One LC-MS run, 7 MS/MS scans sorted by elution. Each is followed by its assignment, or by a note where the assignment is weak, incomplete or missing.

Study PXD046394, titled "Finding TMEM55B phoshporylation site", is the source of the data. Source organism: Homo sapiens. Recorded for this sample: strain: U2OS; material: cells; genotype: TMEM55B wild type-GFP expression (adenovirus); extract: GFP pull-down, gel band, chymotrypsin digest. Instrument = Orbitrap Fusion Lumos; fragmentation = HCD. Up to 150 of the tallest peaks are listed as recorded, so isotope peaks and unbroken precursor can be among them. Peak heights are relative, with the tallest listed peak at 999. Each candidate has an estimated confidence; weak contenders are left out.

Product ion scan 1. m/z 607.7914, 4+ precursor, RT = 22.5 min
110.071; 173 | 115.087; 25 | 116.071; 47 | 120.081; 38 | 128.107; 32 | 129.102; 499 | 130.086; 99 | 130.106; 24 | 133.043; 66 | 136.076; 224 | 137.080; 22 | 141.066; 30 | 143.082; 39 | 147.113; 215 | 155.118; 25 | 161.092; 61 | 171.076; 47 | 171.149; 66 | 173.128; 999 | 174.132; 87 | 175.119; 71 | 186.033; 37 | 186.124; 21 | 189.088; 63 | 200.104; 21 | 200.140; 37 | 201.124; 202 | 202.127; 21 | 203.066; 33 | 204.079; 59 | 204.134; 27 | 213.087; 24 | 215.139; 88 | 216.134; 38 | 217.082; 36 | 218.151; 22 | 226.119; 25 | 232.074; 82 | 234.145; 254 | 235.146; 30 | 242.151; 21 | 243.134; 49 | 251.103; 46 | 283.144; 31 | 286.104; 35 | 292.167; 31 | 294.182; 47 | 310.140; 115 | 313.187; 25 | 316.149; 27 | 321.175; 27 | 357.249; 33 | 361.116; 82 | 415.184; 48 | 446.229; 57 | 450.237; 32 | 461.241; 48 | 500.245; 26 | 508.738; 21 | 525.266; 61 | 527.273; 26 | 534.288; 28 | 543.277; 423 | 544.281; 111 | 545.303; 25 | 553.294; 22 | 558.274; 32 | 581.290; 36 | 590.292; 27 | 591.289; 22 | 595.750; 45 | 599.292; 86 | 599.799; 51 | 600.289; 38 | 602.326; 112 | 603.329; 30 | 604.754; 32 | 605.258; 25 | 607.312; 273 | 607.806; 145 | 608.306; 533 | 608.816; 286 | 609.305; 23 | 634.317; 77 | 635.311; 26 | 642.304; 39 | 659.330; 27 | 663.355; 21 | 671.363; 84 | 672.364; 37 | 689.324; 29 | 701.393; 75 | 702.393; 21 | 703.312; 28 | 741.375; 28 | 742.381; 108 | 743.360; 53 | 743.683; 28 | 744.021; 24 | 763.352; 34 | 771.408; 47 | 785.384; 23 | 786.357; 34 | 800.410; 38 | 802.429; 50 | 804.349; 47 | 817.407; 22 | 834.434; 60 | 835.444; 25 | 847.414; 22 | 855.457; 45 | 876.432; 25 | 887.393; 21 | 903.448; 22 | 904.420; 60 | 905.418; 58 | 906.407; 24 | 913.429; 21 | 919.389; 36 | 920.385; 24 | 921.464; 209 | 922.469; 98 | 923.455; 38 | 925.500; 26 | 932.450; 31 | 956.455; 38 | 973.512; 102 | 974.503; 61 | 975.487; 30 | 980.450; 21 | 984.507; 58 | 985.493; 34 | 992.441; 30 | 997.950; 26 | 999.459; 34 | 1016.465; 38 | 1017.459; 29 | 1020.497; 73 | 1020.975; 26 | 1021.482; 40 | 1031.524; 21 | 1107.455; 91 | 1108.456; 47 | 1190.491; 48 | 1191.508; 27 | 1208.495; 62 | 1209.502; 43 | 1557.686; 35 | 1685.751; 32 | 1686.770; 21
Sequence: SLSTDTSRQESDTVSYKPPDSK [90%]
Calculated monoisotopic mass: 2427.1401 Da; Error: -1.5 ppm; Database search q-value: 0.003; Protein's organism: Homo sapiens
Ion assignments:
mz,ion
129.10,y(1)-H2O
130.09,y(1)-NH3
130.11,y(1)-H2O isotope
136.08,immonium Y
137.08,immonium Y isotope
147.11,y(1)
161.09,internal ST-CO
171.08,internal ST-H2O
173.13,a(2)
174.13,a(2) isotope
189.09,internal ST
201.12,b(2)
202.13,b(2) isotope
203.07,internal SD
213.09,internal PD
216.13,y(2)-H2O
217.08,internal TD
234.15,y(2)
235.15,y(2) isotope
251.10,internal SY
292.17,internal YK
310.14,internal PPD
316.15,internal DTV
446.23,y(4)
461.24,y(8)++
525.27,y(5)-H2O
543.28,y(5)
544.28,y(5) isotope
642.30,y(17)+++
671.36,y(6)
672.36,y(6) isotope
743.36,y(20)+++
817.41,y(7)-NH3
834.43,y(7)
835.44,y(7) isotope
903.45,y(8)-H2O
921.46,y(8)
922.47,y(8) isotope
1020.50,y(18)++

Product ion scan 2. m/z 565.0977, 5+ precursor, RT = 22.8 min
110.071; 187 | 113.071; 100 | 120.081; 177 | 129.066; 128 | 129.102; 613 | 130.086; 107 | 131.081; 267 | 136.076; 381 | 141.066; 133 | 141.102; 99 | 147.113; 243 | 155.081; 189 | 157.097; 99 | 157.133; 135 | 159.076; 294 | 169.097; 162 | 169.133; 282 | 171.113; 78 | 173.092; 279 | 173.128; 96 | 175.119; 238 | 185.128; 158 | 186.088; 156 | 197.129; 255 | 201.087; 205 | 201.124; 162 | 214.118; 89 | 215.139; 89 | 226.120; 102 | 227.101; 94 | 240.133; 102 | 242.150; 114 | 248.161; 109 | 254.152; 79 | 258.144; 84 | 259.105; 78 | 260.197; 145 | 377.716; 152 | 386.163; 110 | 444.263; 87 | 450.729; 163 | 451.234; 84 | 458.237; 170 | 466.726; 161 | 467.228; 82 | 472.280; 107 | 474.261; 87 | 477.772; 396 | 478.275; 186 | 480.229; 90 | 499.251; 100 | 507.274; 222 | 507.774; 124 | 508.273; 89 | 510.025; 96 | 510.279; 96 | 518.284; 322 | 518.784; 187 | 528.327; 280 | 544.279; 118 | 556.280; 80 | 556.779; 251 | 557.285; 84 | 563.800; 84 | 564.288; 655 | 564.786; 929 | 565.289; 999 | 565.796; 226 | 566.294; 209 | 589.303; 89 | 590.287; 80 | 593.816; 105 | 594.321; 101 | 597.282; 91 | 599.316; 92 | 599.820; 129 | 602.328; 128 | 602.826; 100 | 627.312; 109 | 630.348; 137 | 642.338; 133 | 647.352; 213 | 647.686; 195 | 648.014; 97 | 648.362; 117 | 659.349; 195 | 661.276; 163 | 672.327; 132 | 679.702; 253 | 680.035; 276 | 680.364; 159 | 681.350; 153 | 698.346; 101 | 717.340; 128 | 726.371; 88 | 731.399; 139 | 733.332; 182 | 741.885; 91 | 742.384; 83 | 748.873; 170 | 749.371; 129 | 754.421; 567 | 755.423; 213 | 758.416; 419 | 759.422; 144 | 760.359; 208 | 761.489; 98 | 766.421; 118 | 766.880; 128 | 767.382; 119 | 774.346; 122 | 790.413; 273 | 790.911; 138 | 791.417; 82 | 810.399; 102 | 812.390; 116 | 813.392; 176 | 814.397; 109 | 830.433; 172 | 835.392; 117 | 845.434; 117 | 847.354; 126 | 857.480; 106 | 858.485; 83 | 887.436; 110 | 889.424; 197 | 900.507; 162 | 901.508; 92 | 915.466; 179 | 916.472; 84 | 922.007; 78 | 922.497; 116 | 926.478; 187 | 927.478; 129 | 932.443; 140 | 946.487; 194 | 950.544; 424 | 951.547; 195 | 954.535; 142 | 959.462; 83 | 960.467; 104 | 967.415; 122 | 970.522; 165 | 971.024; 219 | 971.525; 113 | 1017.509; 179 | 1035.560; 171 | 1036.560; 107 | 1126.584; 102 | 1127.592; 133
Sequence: AEGQLQASPPGAAEGHLEKPVPEPQRK [90%]
Calculated monoisotopic mass: 2820.4519 Da; Error: +0.1 ppm; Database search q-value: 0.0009; Protein's organism: Homo sapiens
Ion assignments:
mz,ion
110.07,immonium H
129.10,y(1)-H2O
130.09,y(1)-NH3
147.11,y(1)
173.09,a(2)
201.09,b(2)
226.12,internal PGA
377.72,y(6)++
386.16,b(4)
499.25,b(5)
528.33,y(4)
599.32,a(6)
627.31,b(6)
647.35,y(18)+++
647.69,y(18)+++ isotope
648.01,y(18)+++ 2nd isotope
679.70,y(19)+++
680.04,y(19)+++ isotope
680.36,y(19)+++ 2nd isotope
698.35,b(7)
754.42,y(6)
755.42,y(6) isotope
922.01,y(17)++
950.54,y(8)
951.55,y(8) isotope
970.52,y(18)++
971.02,y(18)++ isotope
971.53,y(18)++ 2nd isotope

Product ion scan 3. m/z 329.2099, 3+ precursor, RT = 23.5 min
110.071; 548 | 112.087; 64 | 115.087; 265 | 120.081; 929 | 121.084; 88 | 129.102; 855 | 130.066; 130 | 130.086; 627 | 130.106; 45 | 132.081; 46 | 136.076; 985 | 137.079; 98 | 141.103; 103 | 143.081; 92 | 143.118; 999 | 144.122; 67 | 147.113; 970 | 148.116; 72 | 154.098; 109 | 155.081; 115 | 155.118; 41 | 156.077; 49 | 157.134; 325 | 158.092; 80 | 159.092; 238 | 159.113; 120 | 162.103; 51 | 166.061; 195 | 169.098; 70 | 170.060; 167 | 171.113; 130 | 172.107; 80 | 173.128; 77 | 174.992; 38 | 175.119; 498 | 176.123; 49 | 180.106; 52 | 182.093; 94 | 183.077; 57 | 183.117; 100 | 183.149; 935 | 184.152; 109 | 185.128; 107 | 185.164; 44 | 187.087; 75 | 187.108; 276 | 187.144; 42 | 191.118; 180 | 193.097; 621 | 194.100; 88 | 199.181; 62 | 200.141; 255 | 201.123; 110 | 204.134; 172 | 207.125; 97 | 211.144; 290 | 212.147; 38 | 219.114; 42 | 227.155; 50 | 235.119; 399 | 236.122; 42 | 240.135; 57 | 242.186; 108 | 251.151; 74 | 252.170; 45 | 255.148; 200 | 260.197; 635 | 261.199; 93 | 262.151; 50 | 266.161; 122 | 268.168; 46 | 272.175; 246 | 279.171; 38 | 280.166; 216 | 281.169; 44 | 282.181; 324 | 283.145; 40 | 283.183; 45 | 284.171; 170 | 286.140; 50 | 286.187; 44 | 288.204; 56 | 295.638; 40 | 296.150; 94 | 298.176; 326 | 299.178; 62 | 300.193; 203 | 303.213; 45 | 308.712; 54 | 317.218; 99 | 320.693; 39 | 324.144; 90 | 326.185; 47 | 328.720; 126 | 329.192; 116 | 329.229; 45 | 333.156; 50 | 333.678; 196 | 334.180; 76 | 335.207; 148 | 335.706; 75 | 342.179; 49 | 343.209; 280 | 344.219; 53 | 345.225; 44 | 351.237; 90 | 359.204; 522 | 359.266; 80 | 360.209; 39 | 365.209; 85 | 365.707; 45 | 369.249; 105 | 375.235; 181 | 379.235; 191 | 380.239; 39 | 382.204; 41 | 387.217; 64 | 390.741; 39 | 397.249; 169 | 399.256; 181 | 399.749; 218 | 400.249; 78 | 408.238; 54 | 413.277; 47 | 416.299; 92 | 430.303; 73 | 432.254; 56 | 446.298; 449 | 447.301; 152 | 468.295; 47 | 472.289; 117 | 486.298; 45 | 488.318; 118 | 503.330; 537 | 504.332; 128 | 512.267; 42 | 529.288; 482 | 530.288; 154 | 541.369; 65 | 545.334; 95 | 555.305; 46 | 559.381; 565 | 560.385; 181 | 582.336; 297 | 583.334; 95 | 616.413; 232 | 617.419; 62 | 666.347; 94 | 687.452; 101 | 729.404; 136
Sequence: GLQALSLRK [95%]
Calculated monoisotopic mass: 984.6080 Da; Error: -0.1 ppm; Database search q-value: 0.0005; Protein's organism: Homo sapiens
Ion assignments:
mz,ion
112.09,immonium R-NH3
129.10,y(1)-H2O
130.09,y(1)-NH3
130.11,y(1)-H2O isotope
143.12,a(2)
144.12,a(2) isotope
147.11,y(1)
148.12,y(1) isotope
171.11,b(2)
200.14,y(3)-NH3++
252.17,y(4)++
286.19,y(2)-NH3
300.19,y(5)-NH3++
303.21,y(2)
308.71,y(5)++
399.26,y(7)-H2O++
399.75,y(7)-NH3++
400.25,y(7)-NH3++ isotope
416.30,y(3)
503.33,y(4)
504.33,y(4) isotope
616.41,y(5)
617.42,y(5) isotope
687.45,y(6)

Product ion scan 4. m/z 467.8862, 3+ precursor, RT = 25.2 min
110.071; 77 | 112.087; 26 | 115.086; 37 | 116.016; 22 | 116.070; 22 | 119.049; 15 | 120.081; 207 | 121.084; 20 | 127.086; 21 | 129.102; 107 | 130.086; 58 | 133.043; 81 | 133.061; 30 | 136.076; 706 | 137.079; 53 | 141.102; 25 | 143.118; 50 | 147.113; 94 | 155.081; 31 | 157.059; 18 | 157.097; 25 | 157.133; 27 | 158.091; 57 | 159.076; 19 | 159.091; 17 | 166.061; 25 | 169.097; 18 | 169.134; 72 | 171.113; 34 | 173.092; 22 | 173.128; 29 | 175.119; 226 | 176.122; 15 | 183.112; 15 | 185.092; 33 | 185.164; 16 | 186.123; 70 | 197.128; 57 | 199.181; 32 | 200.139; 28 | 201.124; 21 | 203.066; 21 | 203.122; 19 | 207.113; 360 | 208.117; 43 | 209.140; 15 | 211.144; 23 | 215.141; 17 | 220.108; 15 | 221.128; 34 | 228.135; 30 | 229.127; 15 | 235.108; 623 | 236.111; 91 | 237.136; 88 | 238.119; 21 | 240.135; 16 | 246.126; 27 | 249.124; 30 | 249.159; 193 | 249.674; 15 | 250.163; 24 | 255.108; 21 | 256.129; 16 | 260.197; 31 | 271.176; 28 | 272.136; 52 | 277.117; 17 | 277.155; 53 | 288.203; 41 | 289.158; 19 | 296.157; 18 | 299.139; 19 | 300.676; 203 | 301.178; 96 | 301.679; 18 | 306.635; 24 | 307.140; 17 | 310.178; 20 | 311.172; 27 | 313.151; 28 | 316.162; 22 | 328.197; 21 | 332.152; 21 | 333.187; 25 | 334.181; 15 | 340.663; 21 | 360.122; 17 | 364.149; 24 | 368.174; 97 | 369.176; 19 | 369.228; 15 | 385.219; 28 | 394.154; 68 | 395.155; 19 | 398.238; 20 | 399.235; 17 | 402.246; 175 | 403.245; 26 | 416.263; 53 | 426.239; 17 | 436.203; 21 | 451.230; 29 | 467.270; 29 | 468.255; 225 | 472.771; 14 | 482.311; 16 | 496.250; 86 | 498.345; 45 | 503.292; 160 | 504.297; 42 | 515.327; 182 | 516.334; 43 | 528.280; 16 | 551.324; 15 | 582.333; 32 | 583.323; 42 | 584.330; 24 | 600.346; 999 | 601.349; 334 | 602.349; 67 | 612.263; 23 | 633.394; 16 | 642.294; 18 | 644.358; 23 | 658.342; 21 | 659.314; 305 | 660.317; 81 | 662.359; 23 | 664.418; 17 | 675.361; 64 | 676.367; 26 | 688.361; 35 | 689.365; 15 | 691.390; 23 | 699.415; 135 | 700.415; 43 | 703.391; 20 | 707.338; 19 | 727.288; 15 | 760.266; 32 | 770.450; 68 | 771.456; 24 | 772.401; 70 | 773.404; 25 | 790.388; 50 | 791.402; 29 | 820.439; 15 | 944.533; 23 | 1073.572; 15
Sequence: VHMPM(+15.99)DC(+57.02)INIR [95%]
Calculated monoisotopic mass: 1400.6363 Da; Error: +0.3 ppm; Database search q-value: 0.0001; Protein's organism: Homo sapiens
Ion assignments:
mz,ion
110.07,immonium H
112.09,immonium R-NH3
133.04,immonium C(cam)
158.09,y(1)-NH3
175.12,y(1)
176.12,y(1) isotope
209.14,a(2)
237.14,b(2)
271.18,y(2)-NH3
288.20,y(2)
306.64,b(5)++
364.15,b(6)++
368.17,b(3)
369.18,b(3) isotope
385.22,y(3)-NH3
402.25,y(3)
515.33,y(4)
516.33,y(4) isotope
612.26,b(5)
675.36,y(5)
676.37,y(5) isotope
727.29,b(6)
790.39,y(6)
Another precursor seems to contribute: YAVPSAGLR, charge 2, m/z 467.26; its peaks: b(2) 235.11, y(4) 416.26, y(5) 503.29, y(6) 600.35, y(7) 699.42, y(8) 770.45

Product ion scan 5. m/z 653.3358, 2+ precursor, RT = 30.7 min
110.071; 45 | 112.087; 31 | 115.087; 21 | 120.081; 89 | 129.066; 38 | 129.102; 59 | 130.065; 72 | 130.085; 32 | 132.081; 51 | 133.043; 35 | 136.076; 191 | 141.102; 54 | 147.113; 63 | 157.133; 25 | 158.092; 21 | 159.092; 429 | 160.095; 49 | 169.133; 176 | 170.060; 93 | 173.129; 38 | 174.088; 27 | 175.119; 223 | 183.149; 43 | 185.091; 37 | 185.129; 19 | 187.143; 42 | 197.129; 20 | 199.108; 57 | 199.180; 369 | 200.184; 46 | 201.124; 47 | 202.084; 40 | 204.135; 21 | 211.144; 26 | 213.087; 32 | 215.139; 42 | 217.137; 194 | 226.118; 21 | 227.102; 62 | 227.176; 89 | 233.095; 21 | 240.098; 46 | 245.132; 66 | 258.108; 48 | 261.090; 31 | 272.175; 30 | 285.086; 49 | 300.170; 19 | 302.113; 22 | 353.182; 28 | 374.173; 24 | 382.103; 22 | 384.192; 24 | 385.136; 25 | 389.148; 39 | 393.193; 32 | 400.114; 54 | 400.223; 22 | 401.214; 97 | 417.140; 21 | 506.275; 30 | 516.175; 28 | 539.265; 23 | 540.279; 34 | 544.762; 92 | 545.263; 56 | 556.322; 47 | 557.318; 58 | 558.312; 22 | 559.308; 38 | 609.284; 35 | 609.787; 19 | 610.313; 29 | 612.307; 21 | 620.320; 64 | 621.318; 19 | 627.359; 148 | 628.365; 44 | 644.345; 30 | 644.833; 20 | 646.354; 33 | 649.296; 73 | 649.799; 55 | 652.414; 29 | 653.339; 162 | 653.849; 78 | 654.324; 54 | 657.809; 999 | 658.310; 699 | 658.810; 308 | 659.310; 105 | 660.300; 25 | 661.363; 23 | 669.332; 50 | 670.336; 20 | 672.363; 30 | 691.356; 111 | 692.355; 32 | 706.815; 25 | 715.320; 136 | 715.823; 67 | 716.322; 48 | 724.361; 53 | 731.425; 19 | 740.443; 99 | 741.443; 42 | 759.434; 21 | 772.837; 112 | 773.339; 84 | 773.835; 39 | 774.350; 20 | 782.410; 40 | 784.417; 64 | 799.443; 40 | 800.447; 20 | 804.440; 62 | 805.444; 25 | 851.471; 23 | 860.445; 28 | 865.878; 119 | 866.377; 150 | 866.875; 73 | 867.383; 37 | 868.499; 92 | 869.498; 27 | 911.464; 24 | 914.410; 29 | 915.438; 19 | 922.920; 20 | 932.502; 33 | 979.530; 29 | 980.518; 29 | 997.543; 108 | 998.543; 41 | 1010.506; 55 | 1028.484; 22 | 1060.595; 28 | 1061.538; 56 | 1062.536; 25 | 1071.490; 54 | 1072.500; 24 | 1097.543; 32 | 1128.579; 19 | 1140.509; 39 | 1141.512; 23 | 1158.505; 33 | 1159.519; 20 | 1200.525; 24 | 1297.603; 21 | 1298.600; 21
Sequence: LMEQLANIAM(+15.99)R [45%]; alternatively LMEQLANLAM(+15.99)R [45%]
The sequence fits with Ile and with Leu.
Ion assignments (top candidate):
mz,ion
112.09,immonium R-NH3
158.09,y(1)-NH3
175.12,y(1)
217.14,a(2)
245.13,b(2)
374.17,b(3)
393.19,y(3)
506.28,y(4)
556.32,y(5)-CH4SO
620.32,y(5)
621.32,y(5) isotope
627.36,y(6)-CH4SO
628.37,y(6)-CH4SO isotope
653.34,prec++
669.33,b(6)-NH3
670.34,b(6)-NH3 isotope
691.36,y(6)
692.36,y(6) isotope
740.44,y(7)-CH4SO
741.44,y(7)-CH4SO isotope
804.44,y(7)
805.44,y(7) isotope
868.50,y(8)-CH4SO
869.50,y(8)-CH4SO isotope
932.50,y(8)
997.54,y(9)-CH4SO
998.54,y(9)-CH4SO isotope
1061.54,y(9)
1062.54,y(9) isotope
1128.58,y(10)-CH4SO

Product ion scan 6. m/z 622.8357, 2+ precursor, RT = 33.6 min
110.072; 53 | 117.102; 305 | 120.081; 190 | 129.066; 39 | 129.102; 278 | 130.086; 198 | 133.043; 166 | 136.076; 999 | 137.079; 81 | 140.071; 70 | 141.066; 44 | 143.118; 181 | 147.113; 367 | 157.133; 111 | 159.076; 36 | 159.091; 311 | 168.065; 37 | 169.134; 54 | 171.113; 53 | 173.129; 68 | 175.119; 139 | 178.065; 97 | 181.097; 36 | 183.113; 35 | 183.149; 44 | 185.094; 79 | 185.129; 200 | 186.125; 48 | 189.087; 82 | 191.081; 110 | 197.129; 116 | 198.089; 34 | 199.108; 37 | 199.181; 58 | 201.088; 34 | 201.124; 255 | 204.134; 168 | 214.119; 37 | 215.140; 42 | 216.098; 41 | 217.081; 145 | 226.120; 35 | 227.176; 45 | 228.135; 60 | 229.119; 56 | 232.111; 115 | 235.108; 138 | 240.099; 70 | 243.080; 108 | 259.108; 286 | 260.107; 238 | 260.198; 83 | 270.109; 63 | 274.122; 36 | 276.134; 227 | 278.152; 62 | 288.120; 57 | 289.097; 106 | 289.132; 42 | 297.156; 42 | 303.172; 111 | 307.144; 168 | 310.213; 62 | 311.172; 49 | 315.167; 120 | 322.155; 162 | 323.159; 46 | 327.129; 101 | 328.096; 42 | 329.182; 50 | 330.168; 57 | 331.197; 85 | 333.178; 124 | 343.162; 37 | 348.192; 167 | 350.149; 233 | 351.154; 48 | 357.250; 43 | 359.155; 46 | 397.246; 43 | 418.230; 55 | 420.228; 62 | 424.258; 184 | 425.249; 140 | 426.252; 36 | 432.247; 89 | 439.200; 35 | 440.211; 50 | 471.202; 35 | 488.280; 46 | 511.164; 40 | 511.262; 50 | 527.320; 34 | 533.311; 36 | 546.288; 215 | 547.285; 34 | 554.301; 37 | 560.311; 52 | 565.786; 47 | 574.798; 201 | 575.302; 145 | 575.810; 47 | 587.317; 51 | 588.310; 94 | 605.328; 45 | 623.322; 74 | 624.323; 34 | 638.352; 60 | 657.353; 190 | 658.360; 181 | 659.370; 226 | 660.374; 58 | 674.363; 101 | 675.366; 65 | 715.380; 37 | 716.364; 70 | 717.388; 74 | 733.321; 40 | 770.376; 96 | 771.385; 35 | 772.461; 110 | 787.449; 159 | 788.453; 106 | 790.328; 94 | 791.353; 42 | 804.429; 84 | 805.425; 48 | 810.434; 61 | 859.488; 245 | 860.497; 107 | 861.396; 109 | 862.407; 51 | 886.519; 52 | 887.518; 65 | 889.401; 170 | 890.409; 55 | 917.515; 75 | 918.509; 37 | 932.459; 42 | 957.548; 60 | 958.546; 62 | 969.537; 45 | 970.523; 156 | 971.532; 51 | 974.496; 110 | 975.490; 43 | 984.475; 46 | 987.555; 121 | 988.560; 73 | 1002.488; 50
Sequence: ASEAVLWEALR [90%]
Calculated monoisotopic mass: 1243.6561 Da; Error: +0.6 ppm; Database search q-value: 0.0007
Ion assignments:
mz,ion
141.07,b(2)-H2O
159.08,b(2)
159.09,immonium W
175.12,y(1)
270.11,b(3)-H2O
288.12,b(3)
359.16,b(4)
440.21,b(5)-H2O
488.28,y(4)
587.32,y(10)++
674.36,y(5)
675.37,y(5) isotope
787.45,y(6)
788.45,y(6) isotope
886.52,y(7)
957.55,y(8)
958.55,y(8) isotope
Another precursor seems to contribute: VC(+57.02)QSLINVEGK, charge 2, m/z 623.83; its peaks: y(1) 147.11, y(2) 204.13, b(2) 260.11, y(3) 333.18, y(4) 432.25, y(5) 546.29, y(6) 659.37, y(7) 772.46, y(8) 859.49, y(9) 987.56

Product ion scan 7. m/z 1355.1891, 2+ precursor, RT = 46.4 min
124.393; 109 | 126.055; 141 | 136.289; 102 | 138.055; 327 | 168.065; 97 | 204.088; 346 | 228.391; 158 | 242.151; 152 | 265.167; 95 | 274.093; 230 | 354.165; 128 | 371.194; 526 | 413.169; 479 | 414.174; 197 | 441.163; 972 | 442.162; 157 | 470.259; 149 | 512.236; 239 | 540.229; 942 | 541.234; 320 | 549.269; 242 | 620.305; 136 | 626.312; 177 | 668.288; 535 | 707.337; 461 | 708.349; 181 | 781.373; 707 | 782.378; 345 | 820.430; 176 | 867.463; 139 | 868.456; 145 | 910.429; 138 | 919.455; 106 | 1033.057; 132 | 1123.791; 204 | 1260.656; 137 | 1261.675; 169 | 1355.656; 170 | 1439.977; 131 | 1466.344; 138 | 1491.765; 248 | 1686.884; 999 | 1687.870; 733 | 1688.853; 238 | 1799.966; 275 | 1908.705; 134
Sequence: (-17.03)-QDDVVQLELPVTEAQQLLSAC(+57.02)LEK [90%]
Calculated monoisotopic mass: 2708.3579 Da; Error: +2.1 ppm; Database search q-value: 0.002; Protein's organism: Homo sapiens
Ion assignments:
mz,ion
242.15,internal QL
371.19,internal QLE
413.17,a(4)
414.17,a(4) isotope
441.16,b(4)
442.16,b(4) isotope
470.26,internal VQLE
512.24,a(5)
540.23,b(5)
541.23,b(5) isotope
549.27,y(4)
620.31,y(5)
626.31,internal PVTEAQ
668.29,b(6)
707.34,y(6)
781.37,b(7)
782.38,b(7) isotope
820.43,y(7)
910.43,b(8)
1260.66,y(11)
1686.88,y(15)
1799.97,y(16)